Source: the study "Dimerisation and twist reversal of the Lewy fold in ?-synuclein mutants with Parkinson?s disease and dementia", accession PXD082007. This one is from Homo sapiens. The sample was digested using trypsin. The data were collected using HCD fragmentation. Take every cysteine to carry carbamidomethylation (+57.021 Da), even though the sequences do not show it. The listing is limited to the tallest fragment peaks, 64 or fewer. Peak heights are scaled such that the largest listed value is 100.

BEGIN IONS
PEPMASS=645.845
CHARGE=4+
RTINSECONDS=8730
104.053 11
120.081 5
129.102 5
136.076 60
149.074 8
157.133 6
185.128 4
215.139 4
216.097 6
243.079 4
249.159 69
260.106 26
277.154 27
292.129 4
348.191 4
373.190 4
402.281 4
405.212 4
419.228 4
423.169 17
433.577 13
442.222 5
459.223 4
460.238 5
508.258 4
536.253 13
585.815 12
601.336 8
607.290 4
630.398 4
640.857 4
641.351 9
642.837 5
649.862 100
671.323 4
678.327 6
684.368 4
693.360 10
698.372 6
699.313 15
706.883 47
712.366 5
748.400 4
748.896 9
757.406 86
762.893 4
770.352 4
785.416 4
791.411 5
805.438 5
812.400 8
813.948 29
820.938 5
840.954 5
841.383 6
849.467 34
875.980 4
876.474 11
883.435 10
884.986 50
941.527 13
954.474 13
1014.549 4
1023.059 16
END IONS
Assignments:
402.281: y3 +RVK
630.398: y5 +VE
601.336: y10++
649.862: y11++ +P
433.577: y11+++
706.883: y12++ +N
757.406: y13++ +T
813.948: y14++ +I
849.467: y15++ +A
884.986: y16++ +A
941.527: y17++ +I
1023.059: y18++ +Y
277.154: b2 +YI
536.253: b4 +MQ
699.313: b5 +Y
812.400: b6 +I
883.435: b7 +A
954.474: b8 +A
129.102: y1-H2O
640.857: y11-H2O++
698.372: y12-NH3++
748.400: y13-H2O++
748.896: y13-NH3++
805.438: y14-NH3++
840.954: y15-NH3++
875.980: y16-H2O++
876.474: y16-NH3++
1014.549: y18-NH3++
249.159: a2
508.258: a4
671.323: a5
157.133: int. IA-CO
185.128: int. IA
215.139: int. IT
216.097: int. TN
260.106: int. MQ
292.129: int. QY
348.191: int. YIA
373.190: int. IMQ
405.212: int. QYI
419.228: int. YIAA
423.169: int. MQY
104.053: immonium M
136.076: immonium Y
Interpretation: YIMQYIAAITNPSQRAEVERVK
Probability correct: 0.99
Next best: none
Modified residues: none | Formula: C114H186N32O34S | Theoretical neutral mass: 2579.3530 Da | Measured neutral mass: 2579.351 Da | Residues the ladder does not order: Y1-I2, M3-Q4, S13-E17, V18-E19, R20-K22